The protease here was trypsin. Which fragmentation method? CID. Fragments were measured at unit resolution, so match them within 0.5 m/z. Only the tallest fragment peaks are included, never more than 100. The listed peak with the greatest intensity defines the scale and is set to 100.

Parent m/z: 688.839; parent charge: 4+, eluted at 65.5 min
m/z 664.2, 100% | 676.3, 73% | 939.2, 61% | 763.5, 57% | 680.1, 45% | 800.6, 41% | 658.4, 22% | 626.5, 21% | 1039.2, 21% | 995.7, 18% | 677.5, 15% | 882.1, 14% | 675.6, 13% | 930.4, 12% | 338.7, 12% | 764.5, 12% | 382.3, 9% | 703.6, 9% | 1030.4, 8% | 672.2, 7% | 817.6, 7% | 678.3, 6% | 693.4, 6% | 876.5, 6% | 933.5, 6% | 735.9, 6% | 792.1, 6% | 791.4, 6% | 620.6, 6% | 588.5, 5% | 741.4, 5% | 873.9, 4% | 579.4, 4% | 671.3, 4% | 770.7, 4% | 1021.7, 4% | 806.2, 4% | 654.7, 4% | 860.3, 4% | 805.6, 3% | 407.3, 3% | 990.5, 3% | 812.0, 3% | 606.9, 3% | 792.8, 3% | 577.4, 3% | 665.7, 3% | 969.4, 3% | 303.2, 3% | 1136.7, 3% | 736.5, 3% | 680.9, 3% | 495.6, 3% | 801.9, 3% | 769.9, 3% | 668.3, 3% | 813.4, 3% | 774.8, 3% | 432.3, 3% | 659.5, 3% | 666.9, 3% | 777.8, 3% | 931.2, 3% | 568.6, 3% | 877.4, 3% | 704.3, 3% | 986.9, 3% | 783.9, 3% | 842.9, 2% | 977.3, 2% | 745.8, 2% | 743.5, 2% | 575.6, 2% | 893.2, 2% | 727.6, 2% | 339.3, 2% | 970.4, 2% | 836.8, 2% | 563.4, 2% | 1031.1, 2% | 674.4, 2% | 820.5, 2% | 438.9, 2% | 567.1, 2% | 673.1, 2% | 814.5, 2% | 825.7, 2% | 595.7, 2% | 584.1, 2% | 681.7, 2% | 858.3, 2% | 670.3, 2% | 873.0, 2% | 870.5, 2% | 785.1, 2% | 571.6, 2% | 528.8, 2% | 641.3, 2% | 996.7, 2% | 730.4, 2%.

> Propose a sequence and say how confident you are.
QFHNMKPNAVGFVEYNLSPFEQR (secure)

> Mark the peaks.
303.2 = y2 | 432.3 = y3 | 579.4 = y4 | 676.3 = y5 | 338.7 = y5^2 | 763.5 = y6 | 382.3 = y6^2 | 876.5 = y7 | 990.5 = y8 | 800.6 = b14^2 | 882.1 = b15^2 | 939.2 = b16^2 | 626.5 = b16^3 | 995.7 = b17^2 | 664.2 = b17^3 | 658.4 = b5 or y5-H2O | 930.4 = b16-H2O^2 or b16-NH3^2 | 1039.2 = b18^2 or y18-H2O^2 | 677.5 = y5 M+1 | 764.5 = y6 M+1 | 877.4 = y7 M+1

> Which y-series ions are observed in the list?
y2, y3, y4, y5, y6, y7 and y8.